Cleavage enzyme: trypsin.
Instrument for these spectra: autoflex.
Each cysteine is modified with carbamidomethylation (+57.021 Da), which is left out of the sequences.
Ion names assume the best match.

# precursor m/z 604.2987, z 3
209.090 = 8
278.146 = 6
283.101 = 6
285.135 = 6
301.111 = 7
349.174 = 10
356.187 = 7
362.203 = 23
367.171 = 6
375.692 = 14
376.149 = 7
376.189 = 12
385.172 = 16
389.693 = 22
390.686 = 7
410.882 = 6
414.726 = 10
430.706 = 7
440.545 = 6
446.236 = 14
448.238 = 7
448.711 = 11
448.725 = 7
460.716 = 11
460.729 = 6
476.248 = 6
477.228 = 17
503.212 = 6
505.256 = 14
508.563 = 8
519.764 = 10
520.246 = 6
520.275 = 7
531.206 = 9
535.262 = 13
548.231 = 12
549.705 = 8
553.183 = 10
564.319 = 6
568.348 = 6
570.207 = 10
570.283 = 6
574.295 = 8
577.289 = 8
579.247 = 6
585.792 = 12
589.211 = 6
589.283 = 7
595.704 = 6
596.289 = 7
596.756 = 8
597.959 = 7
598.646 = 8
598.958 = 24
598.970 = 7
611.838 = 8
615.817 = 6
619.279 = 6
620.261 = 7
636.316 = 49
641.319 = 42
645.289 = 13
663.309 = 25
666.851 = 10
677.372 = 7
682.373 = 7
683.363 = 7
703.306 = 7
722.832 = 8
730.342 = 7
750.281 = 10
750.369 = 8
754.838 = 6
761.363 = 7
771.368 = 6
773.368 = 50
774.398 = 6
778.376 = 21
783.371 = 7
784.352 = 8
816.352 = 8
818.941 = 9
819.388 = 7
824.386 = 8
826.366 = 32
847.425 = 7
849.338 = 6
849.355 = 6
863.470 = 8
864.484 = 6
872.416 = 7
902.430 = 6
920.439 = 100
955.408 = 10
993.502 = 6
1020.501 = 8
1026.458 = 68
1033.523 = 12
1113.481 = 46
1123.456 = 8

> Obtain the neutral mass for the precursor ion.
1809.874 Da, which is the difference m/z − 1.00728 multiplied by 3.

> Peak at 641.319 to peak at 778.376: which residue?
Peak-to-peak difference 137.057; matches histidine (H), residue mass 137.059.

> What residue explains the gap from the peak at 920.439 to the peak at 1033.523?
With a residue mass of 113.084, leucine or isoleucine (L/I) matches the gap of 113.084.

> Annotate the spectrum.
448.238 [y3], 535.262 [y4], 636.316 [y5], 773.368 [y6], 920.439 [y7], 460.729 [y7(2+)], 1033.523 [y8], 585.792 [y9(2+)], 722.832 [y11(2+)], 771.368 [y12(2+)], 641.319 [b5], 778.376 [b6], 389.693 [b6(2+)], 446.236 [b7(2+)], 519.764 [b8(2+)], 619.279 [y5-NH3], 902.430 [y7-H2O], 577.289 [y9-NH3(2+)], 819.388 [y13-NH3(2+)], 761.363 [b6-NH3], 1020.501 [b8-H2O]

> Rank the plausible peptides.
RLPCNHIFHTSCLR, 0.99

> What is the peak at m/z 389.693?
The peak at m/z 389.693 is assigned to b6(2+), which represents the first 6 residues (RLPCNH), charge 2+.

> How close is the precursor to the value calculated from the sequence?
Expected m/z 604.3032; deviation -7.5 ppm.

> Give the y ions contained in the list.
y3, y4, y5, y6, y7, y8, y9, y11 and y12.

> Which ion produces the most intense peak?
The m/z 920.439 peak is y7, meaning the last 7 residues (FHTSCLR), charge 1+.